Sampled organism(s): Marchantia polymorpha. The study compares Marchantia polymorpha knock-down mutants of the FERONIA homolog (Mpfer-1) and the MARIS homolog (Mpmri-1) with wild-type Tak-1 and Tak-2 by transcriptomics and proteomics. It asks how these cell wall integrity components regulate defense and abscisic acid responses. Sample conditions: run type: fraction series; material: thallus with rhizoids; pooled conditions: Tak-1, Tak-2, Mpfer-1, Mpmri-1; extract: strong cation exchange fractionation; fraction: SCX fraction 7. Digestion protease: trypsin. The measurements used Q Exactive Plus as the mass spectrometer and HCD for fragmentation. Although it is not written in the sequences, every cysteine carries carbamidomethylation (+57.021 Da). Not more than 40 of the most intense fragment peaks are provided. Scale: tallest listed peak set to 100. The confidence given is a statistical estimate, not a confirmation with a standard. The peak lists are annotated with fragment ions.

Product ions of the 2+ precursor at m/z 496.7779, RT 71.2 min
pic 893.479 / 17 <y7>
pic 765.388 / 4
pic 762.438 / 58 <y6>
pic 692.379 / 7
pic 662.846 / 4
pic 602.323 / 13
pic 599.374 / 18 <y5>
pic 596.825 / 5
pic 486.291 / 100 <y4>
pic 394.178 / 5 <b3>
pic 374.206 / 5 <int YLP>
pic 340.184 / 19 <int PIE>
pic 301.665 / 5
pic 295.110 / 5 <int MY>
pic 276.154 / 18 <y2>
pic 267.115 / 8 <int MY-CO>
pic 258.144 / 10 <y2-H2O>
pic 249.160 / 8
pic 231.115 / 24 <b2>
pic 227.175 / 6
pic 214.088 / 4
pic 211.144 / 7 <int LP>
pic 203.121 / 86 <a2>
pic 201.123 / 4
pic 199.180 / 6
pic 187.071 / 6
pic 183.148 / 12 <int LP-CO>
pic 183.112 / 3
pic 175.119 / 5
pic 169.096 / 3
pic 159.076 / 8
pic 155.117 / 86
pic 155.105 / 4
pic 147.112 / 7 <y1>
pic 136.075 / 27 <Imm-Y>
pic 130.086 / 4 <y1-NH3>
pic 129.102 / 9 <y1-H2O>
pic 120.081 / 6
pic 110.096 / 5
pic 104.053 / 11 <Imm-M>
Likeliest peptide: VMYLPIEK
Reliability: confident
PTMs: none | Monoisotopic mass: 991.5412 Da | Error: +0.0 ppm | Explained intensity: 70% | Bonds covered: 6 of 7 | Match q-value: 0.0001 | Observed mass: 991.541 Da